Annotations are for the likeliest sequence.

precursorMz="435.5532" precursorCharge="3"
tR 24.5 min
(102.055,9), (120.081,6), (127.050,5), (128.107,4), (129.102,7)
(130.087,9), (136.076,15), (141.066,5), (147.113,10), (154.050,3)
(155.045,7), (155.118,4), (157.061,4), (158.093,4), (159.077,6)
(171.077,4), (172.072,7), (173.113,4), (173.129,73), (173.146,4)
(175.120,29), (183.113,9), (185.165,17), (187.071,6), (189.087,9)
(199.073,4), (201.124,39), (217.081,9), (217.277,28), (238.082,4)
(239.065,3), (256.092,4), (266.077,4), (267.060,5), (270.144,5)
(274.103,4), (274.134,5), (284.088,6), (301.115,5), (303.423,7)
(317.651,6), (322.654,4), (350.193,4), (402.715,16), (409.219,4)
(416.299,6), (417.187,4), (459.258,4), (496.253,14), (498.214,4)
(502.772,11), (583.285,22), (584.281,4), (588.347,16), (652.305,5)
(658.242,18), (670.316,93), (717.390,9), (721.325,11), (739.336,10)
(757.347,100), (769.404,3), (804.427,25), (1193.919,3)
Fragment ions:
y(1): 147.113
y(3): 416.299
y(5): 588.347
y(6): 717.390
y(7): 804.427
y(7)++: 402.715
y(8)++: 459.258
y(9)++: 502.772
b(2): 172.072
b(3): 301.115
y(1)-H2O: 129.102
y(1)-NH3: 130.087
y(6)-H2O++: 350.193
b(2)-NH3: 155.045
b(3)-NH3: 284.088
Imm-E: 102.055
Top hit: NGESLSEGDRLK (almost certain, 99%)
Theoretical neutral mass: 1303.6368 Da
Explained intensity: 19%
Cleavages seen: 8 of 11
Measured neutral mass: 1303.638 Da
Order not fixed by the main ion series: N1-G2, G8-D9, R10-L11

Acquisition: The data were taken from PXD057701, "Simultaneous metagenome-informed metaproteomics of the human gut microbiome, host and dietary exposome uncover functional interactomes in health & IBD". Species listed for the study: Homo sapiens and Mus musculus. The proteins were cleaved with trypsin. For these spectra the fragmentation method was HCD.